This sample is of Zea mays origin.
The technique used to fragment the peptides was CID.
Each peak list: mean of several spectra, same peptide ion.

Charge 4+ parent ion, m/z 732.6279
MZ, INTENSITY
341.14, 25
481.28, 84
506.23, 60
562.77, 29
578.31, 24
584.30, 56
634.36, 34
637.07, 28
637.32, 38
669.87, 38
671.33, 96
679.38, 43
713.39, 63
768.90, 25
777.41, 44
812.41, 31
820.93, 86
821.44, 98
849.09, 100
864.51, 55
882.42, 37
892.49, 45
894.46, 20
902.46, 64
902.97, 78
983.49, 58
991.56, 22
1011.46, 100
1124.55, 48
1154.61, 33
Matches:
#1 SGKPDVSPNELYSQSAIYVAAAHALKPN (99%)
Calculated monoisotopic mass: 2926.4825 Da | Intensity explained: 72% | Bonds covered: 14 of 27
Peak assignments:
679.38	y6
892.49	y9
991.56	y10
1154.61	y11
634.36	y12++
669.87	y13++
713.39	y14++
777.41	y15++
820.93	y16++
902.46	y17++
584.30	b6
671.33	b7
882.42	b9
1011.46	b10
506.23	b10++
1124.55	b11
562.77	b11++
768.90	y15-NH3++
341.14	internal PNE
821.44	y16++ iso1
902.97	y17++ iso1